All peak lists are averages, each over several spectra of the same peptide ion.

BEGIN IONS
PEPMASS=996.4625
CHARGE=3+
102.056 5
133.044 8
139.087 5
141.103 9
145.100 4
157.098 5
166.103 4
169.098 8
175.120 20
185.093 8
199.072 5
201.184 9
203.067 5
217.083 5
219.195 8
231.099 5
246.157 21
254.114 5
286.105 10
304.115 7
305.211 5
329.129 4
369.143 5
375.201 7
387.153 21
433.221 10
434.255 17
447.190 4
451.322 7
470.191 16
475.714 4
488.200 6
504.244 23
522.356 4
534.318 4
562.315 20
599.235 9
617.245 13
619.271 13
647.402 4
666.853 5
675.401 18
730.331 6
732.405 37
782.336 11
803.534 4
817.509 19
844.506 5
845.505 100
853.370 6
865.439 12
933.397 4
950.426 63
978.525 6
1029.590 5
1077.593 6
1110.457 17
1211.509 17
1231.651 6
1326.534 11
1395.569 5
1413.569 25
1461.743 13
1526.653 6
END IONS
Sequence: [iTRAQ8plex]-EQLGLPSSDTEISDTC[Carbamidomethyl]PAYDEEAR
Probability correct: 99%
Alternatives: none
Formula: C117[13C]7H195N32[15N]O50S; Share of listed intensity explained: 78%; Backbone bonds with an ion: 19 of 23
Fragment matches: 102.056 is immonium E; 133.044 is immonium C(cam); 141.103 is int. PA-CO; 157.098 is int. PS-CO; 169.098 is int. PA; 175.120 is y1; 185.093 is int. PS; 199.072 is int. DT-H2O; 203.067 is int. SD; 217.083 is int. DT; 231.099 is int. TE; 246.157 is y2; 286.105 is int. SDT-H2O; 304.115 is int. SDT; 305.211 is whole tag; 329.129 is int. C[Carbamidomethyl]PA; 375.201 is y3; 387.153 is int. PSSD; 434.255 is b1; 447.190 is int. PAYD; 475.714 is y8++; 488.200 is int. PSSDT; 504.244 is y4; 534.318 is a2; 562.315 is b2; 617.245 is int. PSSDTE; 619.271 is y5; 647.402 is a3; 675.401 is b3; 782.336 is y6; 817.509 is a5; 845.505 is b5; 853.370 is y7; 933.397 is y8-NH3; 950.426 is y8; 1029.590 is b7; 1110.457 is y9; 1211.509 is y10; 1231.651 is b9; 1326.534 is y11; 1395.569 is y12-H2O; 1413.569 is y12; 1461.743 is b11; 1526.653 is y13

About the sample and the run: Source organism: Escherichia coli. Spectra were acquired by HCD fragmentation.